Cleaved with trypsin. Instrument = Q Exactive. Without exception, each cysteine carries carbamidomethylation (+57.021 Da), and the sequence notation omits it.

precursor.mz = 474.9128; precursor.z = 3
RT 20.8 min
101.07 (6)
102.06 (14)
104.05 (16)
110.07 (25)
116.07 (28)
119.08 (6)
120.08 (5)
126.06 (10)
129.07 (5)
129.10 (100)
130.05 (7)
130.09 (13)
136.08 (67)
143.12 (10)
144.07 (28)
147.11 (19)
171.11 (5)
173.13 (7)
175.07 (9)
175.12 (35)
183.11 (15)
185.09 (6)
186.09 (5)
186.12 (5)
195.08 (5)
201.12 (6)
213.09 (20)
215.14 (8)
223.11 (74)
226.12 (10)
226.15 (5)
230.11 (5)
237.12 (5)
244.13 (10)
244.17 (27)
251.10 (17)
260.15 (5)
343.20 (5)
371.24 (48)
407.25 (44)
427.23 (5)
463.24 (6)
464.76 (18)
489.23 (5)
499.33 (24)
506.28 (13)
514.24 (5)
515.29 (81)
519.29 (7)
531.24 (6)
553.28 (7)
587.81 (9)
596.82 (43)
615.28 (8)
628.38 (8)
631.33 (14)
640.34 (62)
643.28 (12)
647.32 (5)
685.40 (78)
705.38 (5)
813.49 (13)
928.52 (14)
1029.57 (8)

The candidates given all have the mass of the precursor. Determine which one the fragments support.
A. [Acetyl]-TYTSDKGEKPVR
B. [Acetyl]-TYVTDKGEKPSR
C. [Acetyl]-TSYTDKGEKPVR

C fits best. Matching the b and y ions to the spectrum gives 13 for A, 3 for B and 16 for C.

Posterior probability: 99%
Matched peaks:
m/z 102.06: Imm-E
m/z 116.07: a(1)
m/z 136.08: Imm-Y
m/z 144.07: b(1)
m/z 175.12: y(1)
m/z 186.12: y(3)++
m/z 213.09: b(2)-H2O
m/z 223.11: internal SY-CO
m/z 226.15: internal KP
m/z 244.13: internal DK
m/z 251.10: internal SY
m/z 343.20: y(6)++
m/z 371.24: y(3)
m/z 407.25: y(7)++
m/z 427.23: y(11)+++
m/z 464.76: y(8)++
m/z 499.33: y(4)
m/z 506.28: y(9)-H2O++
m/z 515.29: y(9)++
m/z 587.81: y(10)-H2O++
m/z 596.82: y(10)++
m/z 628.38: y(5)
m/z 631.33: y(11)-H2O++
m/z 640.34: y(11)++
m/z 685.40: y(6)
m/z 813.49: y(7)
m/z 928.52: y(8)
m/z 1029.57: y(9)